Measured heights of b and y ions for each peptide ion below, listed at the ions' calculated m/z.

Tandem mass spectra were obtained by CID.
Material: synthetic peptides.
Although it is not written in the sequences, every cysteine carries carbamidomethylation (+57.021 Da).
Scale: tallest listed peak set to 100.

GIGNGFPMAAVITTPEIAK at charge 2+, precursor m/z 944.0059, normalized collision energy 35
m/z = 331.234 intensity = 2 ann = y3
m/z = 342.177 intensity = 1 ann = b4
m/z = 399.199 intensity = 6 ann = b5
m/z = 460.277 intensity = 1 ann = y4
m/z = 486.292 intensity = 1 ann = y9++
m/z = 546.267 intensity = 3 ann = b6
m/z = 557.329 intensity = 10 ann = y5
m/z = 643.320 intensity = 1 ann = b7
m/z = 658.377 intensity = 8 ann = y6
m/z = 671.376 intensity = 3 ann = y13++
m/z = 744.910 intensity = 2 ann = y14++
m/z = 759.425 intensity = 14 ann = y7
m/z = 773.421 intensity = 1 ann = y15++
m/z = 774.360 intensity = 1 ann = b8
m/z = 830.442 intensity = 1 ann = y16++
m/z = 845.397 intensity = 2 ann = b9
m/z = 858.953 intensity = 5 ann = y17++
m/z = 872.509 intensity = 18 ann = y8
m/z = 915.495 intensity = 1 ann = y18++
m/z = 916.435 intensity = 2 ann = b10
m/z = 971.577 intensity = 12 ann = y9
m/z = 1015.503 intensity = 4 ann = b11
m/z = 1042.614 intensity = 14 ann = y10
m/z = 1113.651 intensity = 8 ann = y11
m/z = 1128.587 intensity = 5 ann = b12
m/z = 1229.635 intensity = 3 ann = b13
m/z = 1244.692 intensity = 3 ann = y12
m/z = 1330.682 intensity = 4 ann = b14
m/z = 1341.745 intensity = 100 ann = y13
m/z = 1427.735 intensity = 1 ann = b15
m/z = 1488.813 intensity = 3 ann = y14
m/z = 1545.834 intensity = 3 ann = y15
m/z = 1556.778 intensity = 1 ann = b16
m/z = 1659.877 intensity = 1 ann = y16
m/z = 1669.862 intensity = 1 ann = b17
m/z = 1716.899 intensity = 1 ann = y17
m/z = 1740.899 intensity = 1 ann = b18

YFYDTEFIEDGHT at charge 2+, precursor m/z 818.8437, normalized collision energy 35
m/z = 257.124 intensity = 1 ann = y2
m/z = 311.139 intensity = 28 ann = b2
m/z = 314.146 intensity = 5 ann = y3
m/z = 409.688 intensity = 1 ann = y7++
m/z = 429.173 intensity = 22 ann = y4
m/z = 474.202 intensity = 9 ann = b3
m/z = 474.209 intensity = 9 ann = y8++
m/z = 558.215 intensity = 43 ann = y5
m/z = 582.246 intensity = 1 ann = y10++
m/z = 589.229 intensity = 17 ann = b4
m/z = 663.778 intensity = 23 ann = y11++
m/z = 671.299 intensity = 45 ann = y6
m/z = 690.277 intensity = 15 ann = b5
m/z = 737.312 intensity = 5 ann = y12++
m/z = 759.315 intensity = 25 ann = b12++
m/z = 819.320 intensity = 1 ann = b6
m/z = 947.411 intensity = 34 ann = y8
m/z = 966.388 intensity = 20 ann = b7
m/z = 1048.458 intensity = 38 ann = y9
m/z = 1079.472 intensity = 33 ann = b8
m/z = 1163.485 intensity = 54 ann = y10
m/z = 1208.515 intensity = 17 ann = b9
m/z = 1323.542 intensity = 9 ann = b10
m/z = 1326.548 intensity = 100 ann = y11
m/z = 1380.563 intensity = 2 ann = b11
m/z = 1473.617 intensity = 2 ann = y12
m/z = 1517.622 intensity = 1 ann = b12

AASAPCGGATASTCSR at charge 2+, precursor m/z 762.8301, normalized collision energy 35
m/z = 230.114 intensity = 1 ann = b3
m/z = 262.151 intensity = 1 ann = y2
m/z = 301.151 intensity = 2 ann = b4
m/z = 398.203 intensity = 1 ann = b5
m/z = 422.182 intensity = 2 ann = y3
m/z = 427.195 intensity = 1 ann = y8++
m/z = 484.217 intensity = 1 ann = y10++
m/z = 523.229 intensity = 4 ann = y4
m/z = 558.234 intensity = 1 ann = b6
m/z = 564.232 intensity = 1 ann = y11++
m/z = 610.261 intensity = 11 ann = y5
m/z = 612.758 intensity = 100 ann = y12++
m/z = 615.255 intensity = 2 ann = b7
m/z = 648.277 intensity = 18 ann = y13++
m/z = 672.277 intensity = 1 ann = b8
m/z = 681.298 intensity = 6 ann = y6
m/z = 691.793 intensity = 12 ann = y14++
m/z = 727.312 intensity = 1 ann = y15++
m/z = 743.314 intensity = 3 ann = b9
m/z = 782.346 intensity = 9 ann = y7
m/z = 844.362 intensity = 3 ann = b10
m/z = 853.383 intensity = 3 ann = y8
m/z = 910.405 intensity = 4 ann = y9
m/z = 915.399 intensity = 4 ann = b11
m/z = 967.426 intensity = 8 ann = y10
m/z = 1002.431 intensity = 2 ann = b12
m/z = 1103.479 intensity = 1 ann = b13
m/z = 1127.457 intensity = 3 ann = y11
m/z = 1224.510 intensity = 37 ann = y12
m/z = 1263.509 intensity = 1 ann = b14
m/z = 1295.547 intensity = 1 ann = y13
m/z = 1350.541 intensity = 1 ann = b15
m/z = 1382.579 intensity = 1 ann = y14

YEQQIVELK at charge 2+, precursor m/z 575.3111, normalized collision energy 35
m/z = 260.197 intensity = 17 ann = y2
m/z = 293.113 intensity = 36 ann = b2
m/z = 365.229 intensity = 1 ann = y6++
m/z = 389.239 intensity = 38 ann = y3
m/z = 421.172 intensity = 16 ann = b3
m/z = 429.258 intensity = 15 ann = y7++
m/z = 488.308 intensity = 40 ann = y4
m/z = 493.779 intensity = 4 ann = y8++
m/z = 549.230 intensity = 11 ann = b4
m/z = 601.392 intensity = 20 ann = y5
m/z = 662.314 intensity = 21 ann = b5
m/z = 729.451 intensity = 37 ann = y6
m/z = 761.383 intensity = 28 ann = b6
m/z = 857.509 intensity = 100 ann = y7
m/z = 890.425 intensity = 15 ann = b7
m/z = 986.552 intensity = 8 ann = y8
m/z = 1003.509 intensity = 16 ann = b8

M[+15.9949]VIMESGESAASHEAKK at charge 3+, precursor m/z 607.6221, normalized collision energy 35
m/z = 238.147 intensity = 1 ann = y4++
m/z = 247.111 intensity = 5 ann = b2
m/z = 275.208 intensity = 1 ann = y2
m/z = 346.245 intensity = 1 ann = y3
m/z = 360.195 intensity = 11 ann = b3
m/z = 421.230 intensity = 1 ann = y8++
m/z = 475.287 intensity = 1 ann = y4
m/z = 491.236 intensity = 5 ann = b4
m/z = 529.267 intensity = 1 ann = y10++
m/z = 557.778 intensity = 3 ann = y11++
m/z = 601.294 intensity = 25 ann = y12++
m/z = 620.278 intensity = 1 ann = b5
m/z = 665.815 intensity = 14 ann = y13++
m/z = 699.378 intensity = 1 ann = y6
m/z = 707.310 intensity = 1 ann = b6
m/z = 731.336 intensity = 56 ann = y14++
m/z = 738.311 intensity = 2 ann = b14++
m/z = 764.332 intensity = 1 ann = b7
m/z = 770.416 intensity = 1 ann = y7
m/z = 787.878 intensity = 100 ann = y15++
m/z = 837.412 intensity = 10 ann = y16++
m/z = 841.453 intensity = 1 ann = y8
m/z = 893.374 intensity = 1 ann = b8
m/z = 928.485 intensity = 1 ann = y9
m/z = 980.406 intensity = 1 ann = b9
m/z = 1051.443 intensity = 1 ann = b10
m/z = 1114.549 intensity = 1 ann = y11
m/z = 1122.481 intensity = 1 ann = b11
m/z = 1546.651 intensity = 1 ann = b15